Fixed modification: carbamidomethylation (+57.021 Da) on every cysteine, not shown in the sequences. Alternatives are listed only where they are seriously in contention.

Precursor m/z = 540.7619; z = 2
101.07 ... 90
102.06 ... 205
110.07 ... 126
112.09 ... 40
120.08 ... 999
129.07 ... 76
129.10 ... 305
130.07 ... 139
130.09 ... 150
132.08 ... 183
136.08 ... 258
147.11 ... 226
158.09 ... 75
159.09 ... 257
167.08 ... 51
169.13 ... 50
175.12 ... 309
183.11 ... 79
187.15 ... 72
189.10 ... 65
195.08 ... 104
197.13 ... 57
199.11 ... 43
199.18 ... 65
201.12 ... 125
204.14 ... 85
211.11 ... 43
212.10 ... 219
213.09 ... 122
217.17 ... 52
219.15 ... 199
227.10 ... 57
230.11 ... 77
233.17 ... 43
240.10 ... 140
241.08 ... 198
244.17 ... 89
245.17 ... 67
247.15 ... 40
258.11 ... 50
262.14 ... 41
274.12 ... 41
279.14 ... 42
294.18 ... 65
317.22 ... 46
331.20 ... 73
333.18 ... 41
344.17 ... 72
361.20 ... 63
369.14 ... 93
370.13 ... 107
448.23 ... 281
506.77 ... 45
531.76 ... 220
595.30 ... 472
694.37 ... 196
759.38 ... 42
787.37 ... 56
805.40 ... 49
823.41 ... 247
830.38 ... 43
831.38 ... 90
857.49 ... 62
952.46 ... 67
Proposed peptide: QEEVFSWR
Chance of being right: 0.99
Mods: none
Chemical formula: C49H69N13O15
Calculated mass: 1079.5036 Da
Precursor mass error: +5.2 ppm
Share of listed intensity explained: 56%
Bonds covered: 7 of 7
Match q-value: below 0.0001
Protein: Succinate--CoA ligase [ADP-forming] subunit beta, mitochondrial (LSC2, A0A1D8PTB5)
Protein positions: 252-259
Protein's organism: Candida albicans
Measured neutral mass: 1079.509 Da
Peak annotations: immonium F (120.08); y4 (595.30); y1 (175.12); y3 (448.23); immonium W (159.09); y6 (823.41); prec-H2O++ (531.76); immonium E (102.06); int. VF-CO (219.15); b2-NH3 (241.08); y5 (694.37); b2-H2O (240.10); b3-NH3 (370.13); b3-H2O (369.14); a1 (101.07); a2 (230.11); y1-NH3 (158.09); y2-NH3 (344.17); y7 (952.46); y2 (361.20); b2 (258.11); y6-H2O (805.40); int. SW (274.12); immonium R-NH3 (112.09); int. VF (247.15)

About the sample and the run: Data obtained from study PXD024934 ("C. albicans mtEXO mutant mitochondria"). Sampled organism(s): Candida albicans. The sample: material: isolated mitochondria; extract: FASP trypsin digest. Digestion protease: trypsin. Tandem mass spectra were obtained on LTQ Orbitrap Elite by means of HCD fragmentation.